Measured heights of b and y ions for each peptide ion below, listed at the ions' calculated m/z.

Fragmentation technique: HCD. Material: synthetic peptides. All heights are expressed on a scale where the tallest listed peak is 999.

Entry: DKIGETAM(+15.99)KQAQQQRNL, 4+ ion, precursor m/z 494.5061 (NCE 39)
#1 ion 132.102: 999 (y1)
#2 ion 244.129: 772 (b2)
#3 ion 357.213: 496 (b3)
#4 ion 402.246: 560 (y3)
#5 ion 414.235: 173 (b4)
#6 ion 493.262: 117 (y8^2+)
#7 ion 530.305: 971 (y4)
#8 ion 543.277: 476 (b5)
#9 ion 557.310: 203 (y9^2+)
#10 ion 595.298: 114 (b11^2+)
#11 ion 644.325: 255 (b6)
#12 ion 658.363: 895 (y5)
#13 ion 786.422: 166 (y6)
#14 ion 857.459: 302 (y7)
#15 ion 985.517: 293 (y8)

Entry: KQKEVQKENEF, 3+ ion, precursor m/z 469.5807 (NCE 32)
#1 ion 166.086: 999 (y1)
#2 ion 257.161: 87 (b2)
#3 ion 257.653: 30 (b4^2+)
#4 ion 295.129: 16 (y2)
#5 ion 307.187: 58 (b5^2+)
#6 ion 371.216: 30 (b6^2+)
#7 ion 385.256: 32 (b3)
#8 ion 435.264: 29 (b7^2+)
#9 ion 499.785: 123 (b8^2+)
#10 ion 514.298: 45 (b4)
#11 ion 556.807: 155 (b9^2+)
#12 ion 575.791: 24 (y9^2+)
#13 ion 621.328: 202 (b10^2+)
#14 ion 639.820: 22 (y10^2+)
#15 ion 666.309: 103 (y5)
#16 ion 741.425: 116 (b6)
#17 ion 794.368: 45 (y6)
#18 ion 998.563: 17 (b8)
#19 ion 1022.479: 17 (y8)

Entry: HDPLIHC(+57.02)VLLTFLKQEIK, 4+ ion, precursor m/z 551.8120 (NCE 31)
#1 ion 147.113: 181 (y1)
#2 ion 253.093: 999 (b2)
#3 ion 260.197: 275 (y2)
#4 ion 323.200: 45 (y5^2+)
#5 ion 357.190: 71 (b6^2+)
#6 ion 379.742: 26 (y6^2+)
#7 ion 389.239: 36 (y3)
#8 ion 437.205: 72 (b7^2+)
#9 ion 453.276: 57 (y7^2+)
#10 ion 463.230: 60 (b4)
#11 ion 486.740: 115 (b8^2+)
#12 ion 497.958: 31 (y12^3+)
#13 ion 503.800: 79 (y8^2+)
#14 ion 517.298: 112 (y4)
#15 ion 543.282: 167 (b9^2+)
#16 ion 543.645: 67 (y13^3+)
#17 ion 560.342: 67 (y9^2+)
#18 ion 576.314: 113 (b5)
#19 ion 581.339: 80 (y14^3+)
#20 ion 599.824: 61 (b10^2+)
#21 ion 616.884: 107 (y10^2+)
#22 ion 619.034: 27 (y15^3+)
#23 ion 645.393: 223 (y5)
#24 ion 649.017: 36 (b16^3+)
#25 ion 650.348: 94 (b11^2+)
#26 ion 651.385: 930 (y16^3+)
#27 ion 666.419: 62 (y11^2+)
#28 ion 713.373: 56 (b6)
#29 ion 746.434: 166 (y12^2+)
#30 ion 758.477: 96 (y6)
#31 ion 814.963: 93 (y13^2+)
#32 ion 871.505: 63 (y14^2+)
#33 ion 905.545: 71 (y7)
#34 ion 1006.593: 83 (y8)
#35 ion 1119.677: 31 (y9)

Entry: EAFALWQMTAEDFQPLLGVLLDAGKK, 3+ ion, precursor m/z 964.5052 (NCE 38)
#1 ion 147.113: 118 (y1)
#2 ion 201.087: 684 (b2)
#3 ion 275.208: 78 (y2)
#4 ion 332.229: 210 (y3)
#5 ion 348.155: 617 (b3)
#6 ion 403.266: 580 (y4)
#7 ion 419.193: 420 (b4)
#8 ion 450.779: 30 (y9^2+)
#9 ion 518.293: 437 (y5)
#10 ion 532.277: 202 (b5)
#11 ion 612.390: 71 (y12^2+)
#12 ion 631.377: 347 (y6)
#13 ion 718.356: 115 (b6)
#14 ion 744.461: 481 (y7)
#15 ion 843.530: 122 (y8)
#16 ion 846.414: 71 (b7)
#17 ion 900.551: 802 (y9)
#18 ion 977.455: 43 (b8)
#19 ion 1013.635: 377 (y10)
#20 ion 1126.719: 104 (y11)
#21 ion 1223.772: 999 (y12)
#22 ion 1351.831: 49 (y13)
#23 ion 1498.899: 64 (y14)
#24 ion 1613.926: 62 (y15)
#25 ion 1742.969: 45 (y16)

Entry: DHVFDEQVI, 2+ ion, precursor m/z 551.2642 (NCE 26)
#1 ion 132.102: 370 (y1)
#2 ion 231.170: 243 (y2)
#3 ion 352.162: 99 (b3)
#4 ion 372.153: 157 (b6^2+)
#5 ion 614.257: 200 (b5)
#6 ion 743.299: 177 (b6)
#7 ion 871.358: 999 (b7)
#8 ion 970.427: 300 (b8)

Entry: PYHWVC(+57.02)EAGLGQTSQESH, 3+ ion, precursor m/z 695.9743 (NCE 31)
#1 ion 156.077: 256 (y1)
#2 ion 243.109: 334 (y2)
#3 ion 294.125: 22 (y5^2+)
#4 ion 342.169: 22 (b5^2+)
#5 ion 372.151: 143 (y3)
#6 ion 398.182: 182 (b3)
#7 ion 422.184: 93 (b6^2+)
#8 ion 486.705: 285 (b7^2+)
#9 ion 493.731: 29 (y9^2+)
#10 ion 500.210: 123 (y4)
#11 ion 522.224: 231 (b8^2+)
#12 ion 550.735: 256 (b9^2+)
#13 ion 584.262: 230 (b4)
#14 ion 587.242: 497 (y5)
#15 ion 607.277: 37 (b10^2+)
#16 ion 683.330: 249 (b5)
#17 ion 688.290: 729 (y6)
#18 ion 816.348: 92 (y7)
#19 ion 843.361: 117 (b6)
#20 ion 873.370: 995 (y8)
#21 ion 972.403: 225 (b7)
#22 ion 986.454: 111 (y9)
#23 ion 1043.440: 456 (b8)
#24 ion 1043.475: 456 (y10)
#25 ion 1100.462: 999 (b9)
#26 ion 1114.512: 44 (y11)
#27 ion 1213.546: 160 (b10)
#28 ion 1270.567: 125 (b11)
#29 ion 1403.586: 26 (y13)

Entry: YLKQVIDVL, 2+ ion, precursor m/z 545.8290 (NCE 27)
#1 ion 132.102: 282 (y1)
#2 ion 231.170: 209 (y2)
#3 ion 277.155: 106 (b2)
#4 ion 316.692: 9 (b5^2+)
#5 ion 346.197: 26 (y3)
#6 ion 373.234: 17 (b6^2+)
#7 ion 405.250: 35 (b3)
#8 ion 407.755: 3 (y7^2+)
#9 ion 430.747: 437 (b7^2+)
#10 ion 459.281: 15 (y4)
#11 ion 480.282: 37 (b8^2+)
#12 ion 533.308: 110 (b4)
#13 ion 632.377: 268 (b5)
#14 ion 686.408: 20 (y6)
#15 ion 745.461: 187 (b6)
#16 ion 814.503: 171 (y7)
#17 ion 860.488: 999 (b7)
#18 ion 927.587: 23 (y8)
#19 ion 959.556: 195 (b8)

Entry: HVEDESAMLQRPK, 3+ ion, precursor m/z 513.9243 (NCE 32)
#1 ion 147.113: 72 (y1)
#2 ion 237.135: 357 (b2)
#3 ion 244.166: 146 (y2)
#4 ion 264.666: 34 (y4^2+)
#5 ion 305.627: 18 (b5^2+)
#6 ion 321.208: 157 (y5^2+)
#7 ion 349.143: 51 (b6^2+)
#8 ion 366.177: 61 (b3)
#9 ion 384.662: 22 (b7^2+)
#10 ion 386.729: 181 (y6^2+)
#11 ion 400.267: 204 (y3)
#12 ion 422.247: 69 (y7^2+)
#13 ion 465.763: 61 (y8^2+)
#14 ion 481.204: 230 (b4)
#15 ion 528.325: 881 (y4)
#16 ion 530.284: 47 (y9^2+)
#17 ion 587.798: 36 (y10^2+)
#18 ion 610.247: 320 (b5)
#19 ion 641.409: 999 (y5)
#20 ion 648.804: 51 (b11^2+)
#21 ion 652.319: 126 (y11^2+)
#22 ion 697.279: 302 (b6)
#23 ion 701.853: 91 (y12^2+)
#24 ion 768.316: 555 (b7)
#25 ion 772.450: 540 (y6)
#26 ion 843.487: 114 (y7)
#27 ion 899.356: 206 (b8)
#28 ion 930.519: 43 (y8)
#29 ion 1012.440: 16 (b9)
#30 ion 1059.562: 12 (y9)
#31 ion 1174.589: 21 (y10)

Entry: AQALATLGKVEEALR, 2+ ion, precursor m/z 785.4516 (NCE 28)
#1 ion 175.119: 128 (y1)
#2 ion 200.103: 422 (b2)
#3 ion 271.140: 859 (b3)
#4 ion 288.203: 28 (y2)
#5 ion 359.240: 138 (y3)
#6 ion 384.224: 288 (b4)
#7 ion 451.259: 10 (y8^2+)
#8 ion 455.261: 152 (b5)
#9 ion 488.283: 126 (y4)
#10 ion 507.801: 23 (y9^2+)
#11 ion 556.309: 144 (b6)
#12 ion 558.325: 125 (y10^2+)
#13 ion 593.843: 237 (y11^2+)
#14 ion 617.325: 133 (y5)
#15 ion 650.385: 367 (y12^2+)
#16 ion 669.393: 86 (b7)
#17 ion 685.904: 640 (y13^2+)
#18 ion 716.394: 272 (y6)
#19 ion 726.414: 31 (b8)
#20 ion 749.933: 109 (y14^2+)
#21 ion 844.489: 196 (y7)
#22 ion 854.509: 28 (b9)
#23 ion 901.510: 999 (y8)
#24 ion 953.578: 59 (b10)
#25 ion 1014.594: 353 (y9)
#26 ion 1082.620: 49 (b11)
#27 ion 1115.642: 615 (y10)
#28 ion 1186.679: 594 (y11)
#29 ion 1211.663: 47 (b12)
#30 ion 1282.700: 16 (b13)
#31 ion 1299.763: 140 (y12)
#32 ion 1370.800: 211 (y13)
#33 ion 1395.784: 20 (b14)

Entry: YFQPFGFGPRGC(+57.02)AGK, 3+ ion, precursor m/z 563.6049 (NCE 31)
#1 ion 147.113: 29 (y1)
#2 ion 204.134: 43 (y2)
#3 ion 275.171: 18 (y3)
#4 ion 311.139: 116 (b2)
#5 ion 373.192: 9 (y7^2+)
#6 ion 401.703: 45 (y8^2+)
#7 ion 439.198: 40 (b3)
#8 ion 475.237: 22 (y9^2+)
#9 ion 492.223: 11 (y5)
#10 ion 503.748: 140 (y10^2+)
#11 ion 577.282: 154 (y11^2+)
#12 ion 625.809: 999 (y12^2+)
#13 ion 689.838: 32 (y13^2+)
#14 ion 745.377: 24 (y7)
#15 ion 763.372: 25 (y14^2+)
#16 ion 802.399: 75 (y8)
#17 ion 949.467: 24 (y9)
#18 ion 1006.489: 105 (y10)
#19 ion 1153.557: 54 (y11)
#20 ion 1250.610: 21 (y12)

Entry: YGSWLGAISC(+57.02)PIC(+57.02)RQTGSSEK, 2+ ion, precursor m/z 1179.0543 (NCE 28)
#1 ion 363.187: 366 (y3)
#2 ion 494.203: 304 (b4)
#3 ion 507.241: 404 (y5)
#4 ion 735.346: 292 (b7)
#5 ion 848.430: 300 (b8)
#6 ion 875.914: 999 (y16^2+)
#7 ion 892.448: 306 (y8)
#8 ion 932.456: 711 (y17^2+)
#9 ion 1025.496: 361 (y18^2+)
#10 ion 1052.479: 282 (y9)
#11 ion 1097.523: 465 (y20^2+)
#12 ion 1262.616: 994 (y11)
#13 ion 1509.678: 906 (y13)

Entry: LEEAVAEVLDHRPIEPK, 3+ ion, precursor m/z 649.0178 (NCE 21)
#1 ion 147.113: 36 (y1)
#2 ion 243.134: 386 (b2)
#3 ion 244.166: 145 (y2)
#4 ion 372.177: 96 (b3)
#5 ion 438.756: 57 (y7^2+)
#6 ion 443.214: 88 (b4)
#7 ion 542.282: 76 (b5)
#8 ion 613.319: 46 (b6)
#9 ion 666.867: 44 (y11^2+)
#10 ion 702.386: 288 (y12^2+)
#11 ion 730.381: 38 (b13^2+)
#12 ion 751.920: 184 (y13^2+)
#13 ion 787.438: 199 (y14^2+)
#14 ion 851.444: 184 (b15^2+)
#15 ion 851.960: 999 (y15^2+)
#16 ion 916.481: 170 (y16^2+)

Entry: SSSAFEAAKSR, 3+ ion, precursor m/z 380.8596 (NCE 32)
#1 ion 175.071: 246 (b2)
#2 ion 175.119: 141 (y1)
#3 ion 195.627: 11 (y3^2+)
#4 ion 231.145: 27 (y4^2+)
#5 ion 262.151: 155 (y2)
#6 ion 266.664: 125 (y5^2+)
#7 ion 331.185: 135 (y6^2+)
#8 ion 390.246: 221 (y3)
#9 ion 404.719: 399 (y7^2+)
#10 ion 440.238: 166 (y8^2+)
#11 ion 461.283: 432 (y4)
#12 ion 483.754: 129 (y9^2+)
#13 ion 527.270: 21 (y10^2+)
#14 ion 532.320: 999 (y5)
#15 ion 661.363: 775 (y6)
#16 ion 808.431: 378 (y7)
#17 ion 879.468: 70 (y8)